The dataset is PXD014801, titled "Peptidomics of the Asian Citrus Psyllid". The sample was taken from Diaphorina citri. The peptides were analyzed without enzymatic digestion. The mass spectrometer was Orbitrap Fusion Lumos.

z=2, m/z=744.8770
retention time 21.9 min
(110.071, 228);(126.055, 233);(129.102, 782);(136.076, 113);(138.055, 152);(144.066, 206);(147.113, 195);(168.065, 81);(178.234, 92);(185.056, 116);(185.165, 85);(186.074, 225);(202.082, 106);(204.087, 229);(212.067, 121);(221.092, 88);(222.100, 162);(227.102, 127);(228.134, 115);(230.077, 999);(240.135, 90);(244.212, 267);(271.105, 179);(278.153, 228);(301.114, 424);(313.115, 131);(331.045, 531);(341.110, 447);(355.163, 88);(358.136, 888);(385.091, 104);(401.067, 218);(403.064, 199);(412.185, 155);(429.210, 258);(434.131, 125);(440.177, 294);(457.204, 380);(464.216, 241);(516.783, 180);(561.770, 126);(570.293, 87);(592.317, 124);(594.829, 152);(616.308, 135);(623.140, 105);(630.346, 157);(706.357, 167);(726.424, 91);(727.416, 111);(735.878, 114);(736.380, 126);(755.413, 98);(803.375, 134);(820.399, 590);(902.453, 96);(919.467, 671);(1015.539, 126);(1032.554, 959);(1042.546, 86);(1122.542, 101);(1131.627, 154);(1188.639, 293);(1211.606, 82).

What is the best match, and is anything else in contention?
DNAGVIVNNKGEMK
Estimated confidence: very strong
Other contenders: none close

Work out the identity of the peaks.
147.11 y1 | 278.15 y2 | 464.22 y4 | 592.32 y5 | 706.36 y6 | 820.40 y7 | 919.47 y8 | 1032.55 y9 | 516.78 y9++ | 1131.63 y10 | 1188.64 y11 | 594.83 y11++ | 630.35 y12++ | 230.08 b2 | 301.11 b3 | 358.14 b4 | 457.20 b5 | 570.29 b6 | 1211.61 b12 | 129.10 y1-H2O | 803.38 y7-NH3 | 902.45 y8-NH3 | 1015.54 y9-NH3 | 212.07 b2-H2O | 341.11 b4-NH3 | 440.18 b5-NH3 | 202.08 a2 | 429.21 a5 | 735.88 p-H2O++ | 228.13 internal AGV | 736.38 p-H2O++ M+1

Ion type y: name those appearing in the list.
y1, y2, y4, y5, y6, y7, y8, y9, y10, y11 and y12.